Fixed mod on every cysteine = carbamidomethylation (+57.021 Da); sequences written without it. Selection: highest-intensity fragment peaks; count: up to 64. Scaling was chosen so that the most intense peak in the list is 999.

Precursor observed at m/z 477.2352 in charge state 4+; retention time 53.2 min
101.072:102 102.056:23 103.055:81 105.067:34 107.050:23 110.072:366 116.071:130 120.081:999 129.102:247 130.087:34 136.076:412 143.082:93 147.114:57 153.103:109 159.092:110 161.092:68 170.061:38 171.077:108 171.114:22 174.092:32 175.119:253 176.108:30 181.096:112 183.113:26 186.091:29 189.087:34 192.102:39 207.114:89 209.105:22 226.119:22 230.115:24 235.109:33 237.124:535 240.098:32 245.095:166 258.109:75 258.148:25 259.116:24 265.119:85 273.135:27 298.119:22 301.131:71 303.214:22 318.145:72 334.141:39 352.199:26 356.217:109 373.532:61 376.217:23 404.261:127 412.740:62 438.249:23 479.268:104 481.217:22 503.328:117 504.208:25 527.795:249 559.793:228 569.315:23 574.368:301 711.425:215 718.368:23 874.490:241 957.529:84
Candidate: TYSTSFTPM(ox)YHAVTKR - 0.99
Formula: C85H128N22O26S; Calculated monoisotopic mass: 1904.9091 Da; Mass error: +1.4 ppm; Matched intensity: 72%; Cleavages seen: 9 of 15; From protein: Glutathione reductase, mitochondrial (GSR, P00390); Organism: Homo sapiens; Observed mass: 1904.912 Da
Identified fragments: 110.072 imm H, 120.081 imm F, 136.076 imm Y, 161.092 int ST-28, 171.077 int ST-18, 171.114 int AV, 175.119 y1, 189.087 int ST, 207.114 int SF-28, 209.105 int HA, 235.109 int SF, 237.124 a2, 245.095 int PM(ox), 265.119 b2, 273.135 int YH-28, 301.131 int YH, 303.214 y2, 334.141 b3-18, 356.217 y6^2, 373.532 y9^3, 404.261 y3, 503.328 y4, 527.795 y9-64^2, 559.793 y9^2, 574.368 y5, 711.425 y6, 718.368 y12-18^2, 874.490 y7, 957.529 y8-64

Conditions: The sample originates from Homo sapiens. The sample: material: peripheral blood mononuclear cells; treatment: inflammatory stimulation; extract: cytoplasmic protein fraction; method: Q Exactive, shotgun LC-MS/MS. The sample was digested using trypsin. Dissociation method: HCD.